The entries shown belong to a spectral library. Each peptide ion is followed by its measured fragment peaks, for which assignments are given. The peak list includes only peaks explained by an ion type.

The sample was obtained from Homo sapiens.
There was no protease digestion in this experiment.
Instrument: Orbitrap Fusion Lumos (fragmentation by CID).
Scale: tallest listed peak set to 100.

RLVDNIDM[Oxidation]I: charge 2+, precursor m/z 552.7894
mz=487.2403; intensity=100; annotation=b(8)^2 / mz=711.4127; intensity=58; annotation=b(6)
mz=826.4407; intensity=38; annotation=b(7) / mz=394.1634; intensity=35; annotation=y(3)
mz=973.4747; intensity=29; annotation=b(8) / mz=520.7888; intensity=25; annotation=precursor-64^2
mz=478.7271; intensity=22; annotation=b(8)-17^2 / mz=369.2599; intensity=18; annotation=b(3)
mz=279.1369; intensity=18; annotation=y(2) / mz=598.3297; intensity=13; annotation=b(5)
mz=263.0692; intensity=12; annotation=int DM[Oxidation] / mz=376.1527; intensity=11; annotation=y(3)-18
mz=736.3159; intensity=10; annotation=y(6) / mz=484.2861; intensity=6; annotation=b(4)
mz=718.3105; intensity=5; annotation=y(6)-18 / mz=478.2371; intensity=4; annotation=b(8)-18^2
mz=507.2466; intensity=4; annotation=y(4) / mz=694.3854; intensity=4; annotation=b(6)-17
mz=956.4493; intensity=4; annotation=b(8)-17 / mz=621.2870; intensity=4; annotation=y(5)
mz=215.1386; intensity=4; annotation=y(2)-64
Confidence: 99%